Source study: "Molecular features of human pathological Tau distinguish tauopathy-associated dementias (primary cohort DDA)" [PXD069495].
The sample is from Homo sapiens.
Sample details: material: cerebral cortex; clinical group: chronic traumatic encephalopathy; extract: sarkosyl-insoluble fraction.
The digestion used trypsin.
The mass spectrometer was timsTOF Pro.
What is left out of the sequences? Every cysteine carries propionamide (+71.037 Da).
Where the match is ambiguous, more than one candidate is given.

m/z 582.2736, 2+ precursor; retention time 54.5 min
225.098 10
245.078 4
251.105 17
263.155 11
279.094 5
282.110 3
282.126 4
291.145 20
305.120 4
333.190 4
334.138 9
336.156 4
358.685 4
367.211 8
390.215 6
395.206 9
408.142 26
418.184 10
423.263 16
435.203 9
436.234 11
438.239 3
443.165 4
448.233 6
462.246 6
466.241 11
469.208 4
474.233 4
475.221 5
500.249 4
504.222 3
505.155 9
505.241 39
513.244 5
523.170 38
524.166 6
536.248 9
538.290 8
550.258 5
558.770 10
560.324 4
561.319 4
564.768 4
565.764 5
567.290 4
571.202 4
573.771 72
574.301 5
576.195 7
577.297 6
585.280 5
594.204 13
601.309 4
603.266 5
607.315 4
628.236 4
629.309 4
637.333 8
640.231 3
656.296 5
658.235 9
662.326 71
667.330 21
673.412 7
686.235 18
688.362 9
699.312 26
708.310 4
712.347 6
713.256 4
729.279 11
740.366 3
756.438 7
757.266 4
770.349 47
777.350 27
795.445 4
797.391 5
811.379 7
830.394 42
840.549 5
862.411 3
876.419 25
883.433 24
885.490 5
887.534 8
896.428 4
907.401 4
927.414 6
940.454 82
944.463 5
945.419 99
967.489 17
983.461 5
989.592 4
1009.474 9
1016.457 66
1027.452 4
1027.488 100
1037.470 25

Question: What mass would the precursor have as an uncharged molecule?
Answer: 1162.533 Da, obtained as 2 × (m/z − 1.00728).

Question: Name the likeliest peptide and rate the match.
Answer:
1. FADYEDYIK: 99%

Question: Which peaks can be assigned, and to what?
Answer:
- y3, 423.263
- y4, 538.290
- y5, 667.330
- y6, 830.394
- y7, 945.419
- y8, 1016.457
- b3, 334.138
- y7-H2O, 927.414

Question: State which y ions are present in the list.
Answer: y3, y4, y5, y6, y7 and y8.